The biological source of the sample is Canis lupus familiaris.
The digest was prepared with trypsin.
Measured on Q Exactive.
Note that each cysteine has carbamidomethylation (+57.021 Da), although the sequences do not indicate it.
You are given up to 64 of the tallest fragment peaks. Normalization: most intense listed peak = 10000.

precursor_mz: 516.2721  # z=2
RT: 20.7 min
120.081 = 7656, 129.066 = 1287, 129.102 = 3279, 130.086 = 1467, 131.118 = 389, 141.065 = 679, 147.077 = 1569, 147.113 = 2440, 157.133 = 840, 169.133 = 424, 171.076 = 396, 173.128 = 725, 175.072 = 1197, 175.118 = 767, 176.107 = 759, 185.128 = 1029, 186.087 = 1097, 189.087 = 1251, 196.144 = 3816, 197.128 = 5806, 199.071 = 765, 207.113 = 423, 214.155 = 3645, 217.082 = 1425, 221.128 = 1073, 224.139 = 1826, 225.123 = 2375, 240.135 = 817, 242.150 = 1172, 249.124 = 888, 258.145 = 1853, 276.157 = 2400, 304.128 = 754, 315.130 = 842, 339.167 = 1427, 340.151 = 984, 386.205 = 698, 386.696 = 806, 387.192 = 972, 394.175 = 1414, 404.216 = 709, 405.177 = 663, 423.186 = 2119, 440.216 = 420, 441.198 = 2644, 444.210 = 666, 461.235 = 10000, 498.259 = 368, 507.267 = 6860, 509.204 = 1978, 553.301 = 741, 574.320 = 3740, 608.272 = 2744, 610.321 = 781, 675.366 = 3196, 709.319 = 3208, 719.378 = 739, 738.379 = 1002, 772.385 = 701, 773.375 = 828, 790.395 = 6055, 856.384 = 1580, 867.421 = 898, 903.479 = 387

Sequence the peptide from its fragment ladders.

The precursor sits at m/z 516.2721 with charge 2+, so the neutral mass is 1030.530 Da.

Take water plus a proton (19.018) as the start and read the y series from the C-terminus:
y1 147.113: +128.095 = K
y2 276.157: +129.044 = E
y3 404.216: +128.059 = Q
y4 461.235: +57.019 = G
y5 574.320: +113.085 = L/I
y6 675.366: +101.046 = T
y7 790.395: +115.029 = D
y8 903.479: +113.084 = L/I
Last y -> MH+ (whole peptide): 128.06 = Q

QLDTLGQEK matches; calculated mass 1030.529 Da. The ladders do not distinguish L from I.

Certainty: confident
Peak labels: 129.102 [y1-H2O], 130.086 [y1-NH3], 147.113 [y1], 186.087 [int GQ], 189.087 [int DT-CO], 199.071 [int DT-H2O], 214.155 [a2], 217.082 [int DT], 224.139 [b2-H2O], 225.123 [b2-NH3], 242.150 [b2], 258.145 [y2-H2O], 276.157 [y2], 315.130 [int GQE], 339.167 [b3-H2O], 340.151 [b3-NH3], 386.205 [y3-H2O], 386.696 [y7-H2O²⁺], 387.192 [y3-NH3], 404.216 [y3], 440.216 [b4-H2O], 441.198 [b4-NH3], 444.210 [y4-NH3], 461.235 [y4], 507.267 [precursor-H2O²⁺], 553.301 [b5-H2O], 574.320 [y5], 610.321 [b6-H2O], 675.366 [y6], 738.379 [b7-H2O], 772.385 [y7-H2O], 773.375 [y7-NH3], 790.395 [y7], 867.421 [b8-H2O], 903.479 [y8]
Probably co-isolated: SSFTVDCSK (2+, m/z 515.73): 175.072 [b2], 394.175 [y3], 423.186 [b4], 509.204 [y4], 608.272 [y5], 709.319 [y6], 856.384 [y7]